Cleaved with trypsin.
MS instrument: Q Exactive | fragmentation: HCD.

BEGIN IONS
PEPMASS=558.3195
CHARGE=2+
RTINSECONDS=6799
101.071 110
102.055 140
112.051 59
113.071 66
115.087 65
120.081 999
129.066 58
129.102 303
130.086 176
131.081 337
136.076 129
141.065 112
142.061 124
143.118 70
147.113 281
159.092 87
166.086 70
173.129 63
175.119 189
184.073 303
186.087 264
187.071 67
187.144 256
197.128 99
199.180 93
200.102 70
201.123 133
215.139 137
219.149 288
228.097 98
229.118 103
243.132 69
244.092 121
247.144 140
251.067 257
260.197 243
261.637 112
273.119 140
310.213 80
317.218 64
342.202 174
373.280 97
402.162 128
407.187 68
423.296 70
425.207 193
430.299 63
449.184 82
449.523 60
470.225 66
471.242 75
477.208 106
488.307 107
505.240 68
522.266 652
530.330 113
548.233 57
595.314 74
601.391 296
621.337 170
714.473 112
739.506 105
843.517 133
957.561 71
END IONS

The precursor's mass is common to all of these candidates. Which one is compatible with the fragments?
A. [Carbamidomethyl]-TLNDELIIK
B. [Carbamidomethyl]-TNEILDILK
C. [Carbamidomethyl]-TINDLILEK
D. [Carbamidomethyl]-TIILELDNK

The answer is B.

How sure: high, 85%
Peak annotations: 131.08 a1+, 129.10 y1-H2O+, 601.39 y5+, 147.11 y1+, 260.20 y2+, 130.09 y1-NH3+, 342.20 int(ILD), 273.12 b2+, 102.06 imm(E), 843.52 y7+, 402.16 b3+, 714.47 y6+, 488.31 y4+, 373.28 y3+, 471.24 int(EILD), 957.56 y8+